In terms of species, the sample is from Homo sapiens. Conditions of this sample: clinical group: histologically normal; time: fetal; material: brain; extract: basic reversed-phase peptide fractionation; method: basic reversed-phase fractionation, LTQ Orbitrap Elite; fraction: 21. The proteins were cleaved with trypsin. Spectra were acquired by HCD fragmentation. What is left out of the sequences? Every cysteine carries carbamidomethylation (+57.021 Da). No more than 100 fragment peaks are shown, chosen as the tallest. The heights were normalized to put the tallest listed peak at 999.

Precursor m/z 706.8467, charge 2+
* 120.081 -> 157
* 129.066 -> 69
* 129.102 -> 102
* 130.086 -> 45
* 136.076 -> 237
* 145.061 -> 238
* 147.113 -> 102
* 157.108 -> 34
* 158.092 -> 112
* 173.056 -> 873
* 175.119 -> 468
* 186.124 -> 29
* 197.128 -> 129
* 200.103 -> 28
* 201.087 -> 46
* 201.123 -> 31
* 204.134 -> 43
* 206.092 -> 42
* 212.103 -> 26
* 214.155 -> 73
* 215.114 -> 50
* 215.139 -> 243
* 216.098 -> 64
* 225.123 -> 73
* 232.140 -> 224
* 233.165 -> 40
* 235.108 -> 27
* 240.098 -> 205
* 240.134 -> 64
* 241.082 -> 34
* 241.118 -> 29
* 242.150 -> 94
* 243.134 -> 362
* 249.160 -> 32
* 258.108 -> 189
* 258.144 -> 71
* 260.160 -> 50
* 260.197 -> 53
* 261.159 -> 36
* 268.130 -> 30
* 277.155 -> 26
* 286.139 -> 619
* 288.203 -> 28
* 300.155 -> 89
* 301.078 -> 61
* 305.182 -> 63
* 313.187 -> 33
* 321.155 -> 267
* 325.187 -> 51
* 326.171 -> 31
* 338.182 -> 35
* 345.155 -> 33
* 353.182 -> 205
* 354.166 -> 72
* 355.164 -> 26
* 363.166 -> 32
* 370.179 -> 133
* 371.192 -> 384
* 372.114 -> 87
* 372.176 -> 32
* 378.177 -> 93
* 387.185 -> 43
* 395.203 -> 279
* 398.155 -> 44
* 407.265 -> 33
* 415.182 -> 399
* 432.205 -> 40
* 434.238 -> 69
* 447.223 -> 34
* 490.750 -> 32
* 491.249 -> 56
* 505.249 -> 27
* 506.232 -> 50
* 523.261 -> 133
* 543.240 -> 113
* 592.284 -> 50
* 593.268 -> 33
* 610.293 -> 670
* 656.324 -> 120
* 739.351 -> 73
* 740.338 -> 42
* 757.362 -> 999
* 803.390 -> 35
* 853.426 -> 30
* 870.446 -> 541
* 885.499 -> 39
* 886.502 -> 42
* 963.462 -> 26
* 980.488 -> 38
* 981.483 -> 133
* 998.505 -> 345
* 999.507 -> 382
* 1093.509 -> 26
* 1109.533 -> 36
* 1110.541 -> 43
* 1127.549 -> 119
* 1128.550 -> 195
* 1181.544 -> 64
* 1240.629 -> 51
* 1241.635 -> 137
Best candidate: (carb)-ELEQLFSQYGR, 99%
PTMs: carbamylation on the N-terminus | Formula: C62H93N17O21 | Precursor error: +4.0 ppm | Share of listed intensity explained: 80% | Bond coverage: 10 of 10 | Precursor neutral mass: 1411.679 Da | Stretches of unproven order: none
Ion assignments:
- y6, 757.362
- b1, 173.056
- y5, 610.293
- b2, 286.139
- y7, 870.446
- y1, 175.119
- b3, 415.182
- int. LEQ, 371.192
- y8 isotope, 999.507
- int. LE, 243.134
- y8, 998.505
- y3, 395.203
- int. LE-CO, 215.139
- a1, 145.061
- Y immonium, 136.076
- y2, 232.140
- int. EQ-H2O, 240.098
- int. LEQ-H2O, 353.182
- int. EQ, 258.108
- F immonium, 120.081
- y4, 523.261
- y6-H2O^2, 370.179
- y8-NH3, 981.483
- b5, 656.324
- y9, 1127.549
- b4, 543.240
- y1-NH3, 158.092
- int. QL, 242.150
- y3-NH3, 378.177
- int. QL-CO, 214.155
- int. LE-H2O, 225.123
- y6-H2O, 739.351
- a2, 258.144
- b9, 1181.544
- int. SQ, 216.098
- y10, 1240.629
- y5-H2O, 592.284
- y2-NH3, 215.114
- y4-NH3, 506.232
- a3, 387.185
- y9-H2O isotope, 1110.541
- y6-NH3, 740.338
- int. LF-CO, 233.165
- y8-H2O, 980.488
- int. LF, 261.159
- y9-H2O, 1109.533
- b6, 803.390
- y1-H2O, 157.108
- int. FSQ-H2O, 345.155
- y5-NH3, 593.268
- y8-H2O^2, 490.750
- int. FSQ, 363.166
- b2-H2O, 268.130
- y7-NH3, 853.426
- y4-H2O, 505.249
- int. FS, 235.108